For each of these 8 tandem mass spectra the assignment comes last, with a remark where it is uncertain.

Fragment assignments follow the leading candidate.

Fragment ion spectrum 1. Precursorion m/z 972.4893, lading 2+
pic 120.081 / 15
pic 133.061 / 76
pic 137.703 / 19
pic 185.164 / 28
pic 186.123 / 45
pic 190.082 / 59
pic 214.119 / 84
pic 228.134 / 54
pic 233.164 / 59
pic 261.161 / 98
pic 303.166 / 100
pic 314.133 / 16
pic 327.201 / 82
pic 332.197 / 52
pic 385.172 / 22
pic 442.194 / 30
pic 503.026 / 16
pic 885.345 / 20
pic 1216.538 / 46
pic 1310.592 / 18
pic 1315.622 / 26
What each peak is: 133.061 [y1+ +N] | 190.082 [y2+ +G] | 303.166 [y3+ +I] | 261.161 [b2+ +IF] | 332.197 [b3+ +A] | 1216.538 [b11+] | 1315.622 [b12+ +V] | 233.164 [a2+] | 186.123 [int(NV-CO)] | 214.119 [int(NV)] | 228.134 [int(QV)] | 314.133 [int(PTD)] | 327.201 [int(VIN)] | 385.172 [int(APTD)] | 442.194 [int(PTDQ)] | 120.081 [Imm-F]
Hits:
1. IFAPTDQEGEQVINVIGN: probable, 90%
Calculated mass: 1942.9636 Da
Bond coverage: 7 of 17
Organism: Bacillus subtilis
Neutral mass: 1942.964 Da
Specificity: one end was not made by the enzyme

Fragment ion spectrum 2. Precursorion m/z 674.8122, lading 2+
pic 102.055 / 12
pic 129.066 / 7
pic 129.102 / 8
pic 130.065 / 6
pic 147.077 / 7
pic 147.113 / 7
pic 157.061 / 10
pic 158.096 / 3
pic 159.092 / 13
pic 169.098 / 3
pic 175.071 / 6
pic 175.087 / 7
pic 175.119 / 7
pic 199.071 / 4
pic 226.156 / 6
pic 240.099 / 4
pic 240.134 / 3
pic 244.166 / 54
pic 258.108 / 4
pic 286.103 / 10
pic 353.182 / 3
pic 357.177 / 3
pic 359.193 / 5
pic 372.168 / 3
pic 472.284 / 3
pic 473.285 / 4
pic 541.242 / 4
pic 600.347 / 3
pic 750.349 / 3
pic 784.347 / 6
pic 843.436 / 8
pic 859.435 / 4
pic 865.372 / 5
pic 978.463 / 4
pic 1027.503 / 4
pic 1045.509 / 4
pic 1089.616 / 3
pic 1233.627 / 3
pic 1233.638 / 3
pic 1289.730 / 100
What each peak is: 147.113 [y1+ +K] | 244.166 [y2+ +P] | 359.193 [y3+ +D] | 843.436 [y7+] | 1045.509 [y8+ +W[+15.9949]] | 175.071 [b2+ +SS] | 129.102 [y1-H2O+] | 226.156 [y2-H2O+] | 1027.503 [y8-H2O+] | 157.061 [b2-H2O+] | 286.103 [b3-H2O+] | 147.077 [a2+] | 357.177 [int(QID)] | 372.168 [int(GWQ)] | 102.055 [Imm-E] | 159.092 [Imm-W]
Hits:
1. SSEW[+15.9949]GWQIDPK: uncertain, 45%
2. SSEWGW[+15.9949]QIDPK: outside chance, 30%
3. something unlisted: outside chance, 25%
The fragments leave the site open.
Neutral mass: 1347.610 Da

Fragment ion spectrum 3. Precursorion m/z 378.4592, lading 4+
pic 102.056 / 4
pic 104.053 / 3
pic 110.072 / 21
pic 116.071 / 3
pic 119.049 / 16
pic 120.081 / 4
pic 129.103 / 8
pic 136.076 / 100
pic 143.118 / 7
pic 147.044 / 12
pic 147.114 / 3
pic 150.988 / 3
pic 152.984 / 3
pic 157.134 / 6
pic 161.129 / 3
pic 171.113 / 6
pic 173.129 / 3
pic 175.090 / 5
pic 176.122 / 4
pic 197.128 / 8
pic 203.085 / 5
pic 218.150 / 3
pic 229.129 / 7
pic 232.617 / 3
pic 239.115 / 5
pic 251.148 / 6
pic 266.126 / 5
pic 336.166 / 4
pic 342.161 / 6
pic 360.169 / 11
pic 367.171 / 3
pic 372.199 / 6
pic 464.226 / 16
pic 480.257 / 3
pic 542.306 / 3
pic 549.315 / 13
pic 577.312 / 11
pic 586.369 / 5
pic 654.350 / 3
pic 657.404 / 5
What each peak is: none
Hits: not identified
Neutral mass: 1509.808 Da

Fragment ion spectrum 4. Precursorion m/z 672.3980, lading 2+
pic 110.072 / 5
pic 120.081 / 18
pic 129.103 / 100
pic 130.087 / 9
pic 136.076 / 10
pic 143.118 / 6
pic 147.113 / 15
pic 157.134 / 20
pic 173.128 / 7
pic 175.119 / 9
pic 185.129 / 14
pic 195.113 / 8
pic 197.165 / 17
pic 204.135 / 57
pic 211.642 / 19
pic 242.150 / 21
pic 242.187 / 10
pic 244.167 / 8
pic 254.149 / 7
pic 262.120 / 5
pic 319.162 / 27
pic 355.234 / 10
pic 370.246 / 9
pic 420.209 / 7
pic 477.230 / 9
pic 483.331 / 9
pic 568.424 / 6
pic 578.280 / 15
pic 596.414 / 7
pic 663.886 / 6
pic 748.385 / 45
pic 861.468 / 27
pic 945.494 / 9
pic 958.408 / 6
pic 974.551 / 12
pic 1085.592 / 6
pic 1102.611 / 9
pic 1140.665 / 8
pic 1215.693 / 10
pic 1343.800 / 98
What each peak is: 147.113 [y1+ +K] | 204.135 [y2+ +G] | 319.162 [y3+ +N[+0.9840]] | 420.209 [y4+ +T] | 477.230 [y5+ +G] | 578.280 [y6+ +T] | 748.385 [y8+ +GI] | 861.468 [y9+ +I] | 974.551 [y10+ +L] | 1102.611 [y11+ +Q] | 1215.693 [y12+ +L] | 242.187 [b2+ +KL] | 370.246 [b3+ +Q] | 483.331 [b4+ +L] | 596.414 [b5+ +I] | 1140.665 [b11+] | 129.103 [y1-H2O+] | 130.087 [y1-NH3+] | 1085.592 [y11-NH3+] | 663.886 [p-NH3++] | 1343.800 [p+] | 242.150 [int(LQ)] | 355.234 [int(LQL)]
Hits:
1. KLQLIGITGTN[+0.9840]GK: secure, 99%
Calculated mass: 1342.7820 Da
Bond coverage: 11 of 12
Organism: Bacillus subtilis
Neutral mass: 1342.781 Da

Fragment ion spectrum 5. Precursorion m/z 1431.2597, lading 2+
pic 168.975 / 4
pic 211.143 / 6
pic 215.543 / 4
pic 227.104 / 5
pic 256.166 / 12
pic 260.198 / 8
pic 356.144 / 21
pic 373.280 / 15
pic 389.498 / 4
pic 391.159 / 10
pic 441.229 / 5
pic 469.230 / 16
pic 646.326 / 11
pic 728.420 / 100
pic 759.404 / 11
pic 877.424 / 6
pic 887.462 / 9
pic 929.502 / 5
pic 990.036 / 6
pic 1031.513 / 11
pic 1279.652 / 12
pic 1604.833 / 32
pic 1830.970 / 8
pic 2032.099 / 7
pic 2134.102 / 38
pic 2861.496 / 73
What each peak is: 260.198 [y2+ +IK] | 373.280 [y3+ +I] | 728.420 [y6+ +PEE] | 1031.513 [y9+ +TSD] | 1604.833 [y14+] | 2032.099 [y19+] | 256.166 [b3+ +AAL] | 646.326 [b6+ +FDQ] | 759.404 [b7+ +L] | 887.462 [b9+ +AG] | 1830.970 [b18+] | 2134.102 [b21+ +TSD] | 211.143 [int(IP)] | 227.104 [int(PE)] | 356.144 [int(PEE)] | 391.159 [int(FDQ)] | 469.230 [int(PEEI)]
Hits:
1. AALFDQLAGISGIPILLDTSDPEEIIK + a sodium ion in place of a proton (+21.982 Da) (site open): uncertain, 40%
2. something unlisted: uncertain, 60%
Neutral mass: 2860.505 Da

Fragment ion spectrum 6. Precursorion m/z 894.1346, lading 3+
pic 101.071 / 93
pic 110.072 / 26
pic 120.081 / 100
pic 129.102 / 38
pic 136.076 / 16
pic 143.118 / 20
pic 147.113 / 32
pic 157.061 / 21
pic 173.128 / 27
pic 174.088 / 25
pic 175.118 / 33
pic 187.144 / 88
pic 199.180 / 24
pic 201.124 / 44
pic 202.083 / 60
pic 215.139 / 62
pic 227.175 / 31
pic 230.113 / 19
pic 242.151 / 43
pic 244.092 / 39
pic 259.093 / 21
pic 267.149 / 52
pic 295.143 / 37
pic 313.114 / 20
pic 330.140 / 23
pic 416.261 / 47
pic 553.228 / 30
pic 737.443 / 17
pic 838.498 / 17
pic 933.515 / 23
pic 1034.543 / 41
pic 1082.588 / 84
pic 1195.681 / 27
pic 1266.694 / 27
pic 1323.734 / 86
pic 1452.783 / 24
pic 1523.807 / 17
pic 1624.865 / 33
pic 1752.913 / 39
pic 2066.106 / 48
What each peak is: 175.118 [y1+ +R] | 416.261 [y3+ +LQ] | 737.443 [y6+ +HAI] | 838.498 [y7+ +T] | 1082.588 [y9+ +TE[+14.0157]] | 1195.681 [y10+ +L] | 1266.694 [y11+ +A] | 1323.734 [y12+ +G] | 1452.783 [y13+ +E] | 1523.807 [y14+ +A] | 1624.865 [y15+ +T] | 1752.913 [y16+ +Q] | 933.515 [y17++ +I] | 2066.106 [y19+ +SL] | 202.083 [b2+ +NS] | 330.140 [b3+ +Q] | 313.114 [b3-NH3+] | 174.088 [a2+] | 173.128 [int(IS-CO)] | 187.144 [int(LT-CO)] | 199.180 [int(LI-CO)] | 201.124 [int(IS)] | 215.139 [int(LT)] | 227.175 [int(LI)] | 230.113 [int(QT)] | 242.151 [int(IQ)] | 244.092 [int(QD)] | 101.071 [Imm-Q] | 110.072 [Imm-H]
Hits:
1. NSQDGISLIQTAEGALTE[+14.0157]THAILQR: probable, 85%
2. something unlisted: outside chance, 15%
Calculated mass: 2679.3828 Da
Bond coverage: 16 of 24
Organism: Bacillus subtilis
Neutral mass: 2679.382 Da

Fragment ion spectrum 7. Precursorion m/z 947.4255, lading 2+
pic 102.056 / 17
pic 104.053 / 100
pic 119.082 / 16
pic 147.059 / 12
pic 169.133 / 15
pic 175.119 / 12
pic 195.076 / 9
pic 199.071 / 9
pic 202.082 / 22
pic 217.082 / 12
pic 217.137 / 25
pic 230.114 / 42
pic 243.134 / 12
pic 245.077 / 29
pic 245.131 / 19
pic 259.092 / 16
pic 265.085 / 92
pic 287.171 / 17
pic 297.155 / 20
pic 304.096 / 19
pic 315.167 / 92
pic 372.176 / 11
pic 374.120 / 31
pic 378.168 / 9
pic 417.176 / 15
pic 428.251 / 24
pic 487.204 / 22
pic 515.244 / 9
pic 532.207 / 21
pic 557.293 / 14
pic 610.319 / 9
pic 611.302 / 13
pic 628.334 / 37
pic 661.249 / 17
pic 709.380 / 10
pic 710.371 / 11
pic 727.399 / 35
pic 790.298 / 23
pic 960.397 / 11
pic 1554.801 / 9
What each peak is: 265.085 [y2+ +MD] | 378.168 [y3+ +L] | 202.082 [b2+ +NS] | 315.167 [b3+ +L] | 428.251 [b4+ +I] | 557.293 [b5+ +E] | 628.334 [b6+ +A] | 727.399 [b7+ +V] | 297.155 [b3-H2O+] | 610.319 [b6-H2O+] | 611.302 [b6-NH3+] | 710.371 [b7-NH3+] | 287.171 [a3+] | 217.082 [int(DE-CO)] | 217.137 [int(LM-CO)] | 243.134 [int(IE)] | 245.077 [int(DE)] | 245.131 [int(LM)] | 259.092 [int(EE)] | 304.096 [int(C[+71.0371]E)] | 372.176 [int(EEL)] | 374.120 [int(DEE)] | 487.204 [int(ELDE)] | 532.207 [int(C[+71.0371]ELD)] | 102.056 [Imm-E] | 104.053 [Imm-M]
Hits:
1. NSLIEAVC[+71.0371]ELDEELMD: probable, 90%
Organism: Bacillus subtilis
Neutral mass: 1892.836 Da

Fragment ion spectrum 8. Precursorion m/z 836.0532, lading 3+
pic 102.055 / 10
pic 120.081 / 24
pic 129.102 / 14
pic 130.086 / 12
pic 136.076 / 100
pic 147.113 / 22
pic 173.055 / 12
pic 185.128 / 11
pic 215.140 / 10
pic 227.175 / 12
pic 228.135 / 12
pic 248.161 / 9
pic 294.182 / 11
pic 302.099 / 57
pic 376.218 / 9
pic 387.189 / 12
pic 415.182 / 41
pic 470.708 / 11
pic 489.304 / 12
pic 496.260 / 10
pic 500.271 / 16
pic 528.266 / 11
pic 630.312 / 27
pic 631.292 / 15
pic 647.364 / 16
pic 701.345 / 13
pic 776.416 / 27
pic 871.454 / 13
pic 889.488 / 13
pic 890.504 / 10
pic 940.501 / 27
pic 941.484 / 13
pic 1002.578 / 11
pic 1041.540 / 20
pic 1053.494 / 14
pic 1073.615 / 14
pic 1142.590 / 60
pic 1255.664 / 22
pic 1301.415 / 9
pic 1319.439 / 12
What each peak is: 147.113 [y1+ +K] | 248.161 [y2+ +T] | 376.218 [y3+ +Q] | 489.304 [y4+ +I] | 647.364 [y6+ +SA] | 776.416 [y7+ +E] | 889.488 [y8+ +L] | 1002.578 [y9+ +L] | 1073.615 [y10+ +A] | 1319.439 [b12+] | 129.102 [y1-H2O+] | 130.086 [y1-NH3+] | 1301.415 [b12-H2O+] | 102.055 [a1+] | 136.076 [Imm-Y]
Hits:
1. EGGSM[+15.9949]EMDESSYLALLESAIQTK with an M+1 precursor: uncertain, 50%
2. EGGSMEM[+15.9949]DESSYLALLESAIQTK with an M+1 precursor: uncertain, 40%
The fragments leave the site open.
Organism: Bacillus subtilis
Neutral mass: 2505.138 Da (M+1 peak)

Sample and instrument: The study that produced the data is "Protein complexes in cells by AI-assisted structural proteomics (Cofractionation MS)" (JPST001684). Sample source (organism): Bacillus subtilis subsp. subtilis str. 168. The enzyme used for digestion was trypsin. These spectra were measured on Q Exactive.